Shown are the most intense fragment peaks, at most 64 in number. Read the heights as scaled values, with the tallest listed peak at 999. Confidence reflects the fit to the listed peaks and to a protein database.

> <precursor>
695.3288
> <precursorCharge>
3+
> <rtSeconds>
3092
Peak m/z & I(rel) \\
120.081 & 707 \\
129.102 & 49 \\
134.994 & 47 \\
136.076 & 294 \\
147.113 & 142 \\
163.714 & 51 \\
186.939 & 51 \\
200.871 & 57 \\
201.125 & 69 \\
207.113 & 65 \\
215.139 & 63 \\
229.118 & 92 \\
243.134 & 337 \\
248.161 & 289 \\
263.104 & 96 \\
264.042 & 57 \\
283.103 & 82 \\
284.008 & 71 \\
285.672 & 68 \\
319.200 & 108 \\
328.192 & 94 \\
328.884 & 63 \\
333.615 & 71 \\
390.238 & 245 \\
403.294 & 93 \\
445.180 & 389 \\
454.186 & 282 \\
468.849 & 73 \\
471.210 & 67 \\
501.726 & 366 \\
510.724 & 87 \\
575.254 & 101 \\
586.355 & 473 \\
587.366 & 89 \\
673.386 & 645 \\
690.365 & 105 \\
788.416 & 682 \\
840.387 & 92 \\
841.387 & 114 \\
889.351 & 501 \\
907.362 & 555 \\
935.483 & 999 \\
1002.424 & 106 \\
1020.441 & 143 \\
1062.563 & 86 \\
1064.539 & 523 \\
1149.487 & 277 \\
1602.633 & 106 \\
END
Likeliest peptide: NPAM[+15.9949]GGDFTLEFDSPVAATK
P(correct): 0.98
Mods: oxidation on M4; Calculated monoisotopic mass: 2082.9568 Da; Precursor mass error: +3.7 ppm; Explained intensity: 69%; Backbone bonds with an ion: 10 of 19; Organism: Homo sapiens; Order taken from the database: N1-T9, P15-V16
Marked peaks: imm. F 120.081, y1-H2O 129.102, y1 147.113, TL internal 215.139, LE internal 243.134, y2 248.161, DF internal 263.104, y3 319.200, y7-H2O^2+ 328.192, y4 390.238, y6 586.355, y7 673.386, y8 788.416, b9-H2O 889.351, b9 907.362, y9 935.483, b10-H2O 1002.424, b10 1020.441, y10 1064.539, b11 1149.487

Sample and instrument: Derived from Homo sapiens. Fragmentation mode: HCD.